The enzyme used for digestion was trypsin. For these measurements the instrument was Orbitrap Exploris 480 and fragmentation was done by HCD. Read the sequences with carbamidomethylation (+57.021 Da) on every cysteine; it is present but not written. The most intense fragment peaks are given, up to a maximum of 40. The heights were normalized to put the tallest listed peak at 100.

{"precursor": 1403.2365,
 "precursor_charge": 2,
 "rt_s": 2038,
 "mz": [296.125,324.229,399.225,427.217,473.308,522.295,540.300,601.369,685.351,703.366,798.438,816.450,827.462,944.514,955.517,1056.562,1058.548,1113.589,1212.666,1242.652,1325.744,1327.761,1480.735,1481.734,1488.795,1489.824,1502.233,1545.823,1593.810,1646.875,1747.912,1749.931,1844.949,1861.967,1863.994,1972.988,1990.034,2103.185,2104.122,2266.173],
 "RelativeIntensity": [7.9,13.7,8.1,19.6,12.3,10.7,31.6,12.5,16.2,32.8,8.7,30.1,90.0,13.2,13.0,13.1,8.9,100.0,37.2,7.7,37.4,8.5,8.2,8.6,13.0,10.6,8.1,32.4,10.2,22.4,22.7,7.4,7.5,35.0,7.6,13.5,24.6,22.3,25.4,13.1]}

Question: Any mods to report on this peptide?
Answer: Nope.

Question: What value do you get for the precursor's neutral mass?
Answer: The expression (m/z − 1.00728) × 2 evaluates to 2804.458 Da.

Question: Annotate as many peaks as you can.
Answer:
ion	m/z
b3-H2O	296.125
PIL internal	324.229
a4	399.225
b4	427.217
y5	473.308
b5-H2O	522.295
b5	540.300
y6	601.369
b6-H2O	685.351
b6	703.366
b7-H2O	798.438
b7	816.450
y8	827.462
b8	944.514
y9	955.517
y10	1056.562
b9	1058.548
y11	1113.589
y12	1212.666
b11-H2O	1242.652
y13	1325.744
b13	1480.735
b13 M+1	1481.734
y14	1488.795
y15	1545.823
b14	1593.810
y16	1646.875
y17	1747.912
b16	1749.931
y18-NH3	1844.949
y18	1861.967
y19-NH3	1972.988
y19	1990.034
y21	2266.173

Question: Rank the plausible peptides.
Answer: DTPILYLQNTTGYLVGTQPEQGGIVK
Probability: 0.99
Competing matches: none

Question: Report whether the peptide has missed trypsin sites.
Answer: No, none.

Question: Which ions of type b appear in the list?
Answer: b4, b5, b6, b7, b8, b9, b13, b14 and b16.

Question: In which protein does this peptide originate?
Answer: Acetyl-CoA carboxylase carboxyltransferase subunit (BHS09_00370, A0AAE6FUC3), residues 367 to 392 (other genes whose proteins hold it: 2).